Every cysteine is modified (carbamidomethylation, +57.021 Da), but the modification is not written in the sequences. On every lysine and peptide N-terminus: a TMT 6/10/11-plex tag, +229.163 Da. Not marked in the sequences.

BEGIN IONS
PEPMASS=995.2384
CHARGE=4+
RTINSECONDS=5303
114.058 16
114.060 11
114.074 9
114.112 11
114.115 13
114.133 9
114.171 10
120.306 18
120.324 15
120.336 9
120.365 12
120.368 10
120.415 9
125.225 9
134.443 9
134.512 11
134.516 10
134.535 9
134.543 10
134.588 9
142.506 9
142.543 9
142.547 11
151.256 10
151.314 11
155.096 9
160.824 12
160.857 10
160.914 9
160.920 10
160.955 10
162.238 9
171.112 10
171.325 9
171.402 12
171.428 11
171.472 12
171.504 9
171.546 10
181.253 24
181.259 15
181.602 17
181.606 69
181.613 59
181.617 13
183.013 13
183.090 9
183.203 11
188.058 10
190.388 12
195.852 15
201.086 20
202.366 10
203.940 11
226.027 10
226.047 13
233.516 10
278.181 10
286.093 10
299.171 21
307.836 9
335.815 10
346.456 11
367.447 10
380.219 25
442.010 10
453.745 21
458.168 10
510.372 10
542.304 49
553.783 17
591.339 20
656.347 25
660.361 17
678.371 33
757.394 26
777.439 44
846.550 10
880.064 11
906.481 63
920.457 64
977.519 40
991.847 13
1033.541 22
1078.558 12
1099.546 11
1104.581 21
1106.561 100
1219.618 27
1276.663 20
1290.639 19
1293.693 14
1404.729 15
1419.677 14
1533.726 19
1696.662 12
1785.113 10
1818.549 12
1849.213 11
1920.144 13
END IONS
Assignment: FDVSVEAELGQLGGQEDDVQVNEADALYTNPAQAR, probability 0.99
Modified residues: only the fixed ones
Calculated mass: 3976.9129 Da
Precursor error: +2.9 ppm
Intensity explained: 40%
Explained peaks:
m/z 542.304: y5
m/z 656.347: y6
m/z 757.394: y7
m/z 920.457: y8
m/z 1033.541: y9
m/z 1104.581: y10
m/z 1290.639: y12
m/z 1419.677: y13
m/z 1533.726: y14
m/z 591.339: b3
m/z 678.371: b4
m/z 777.439: b5
m/z 906.481: b6
m/z 977.519: b7
m/z 1106.561: b8
m/z 1219.618: b9
m/z 1276.663: b10
m/z 1404.729: b11
m/z 660.361: b4-H2O
m/z 1078.558: a8
m/z 299.171: int(LGQ)

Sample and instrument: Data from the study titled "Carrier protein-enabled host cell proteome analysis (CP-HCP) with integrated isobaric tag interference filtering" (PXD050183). Sampled organism(s): Escherichia coli. Sample conditions: strain: DH5-alpha; material: cell lysate digest; medium: LB broth. Protein digestion was performed with trypsin. The mass spectrometer used was Orbitrap Fusion, with HCD as the fragmentation method.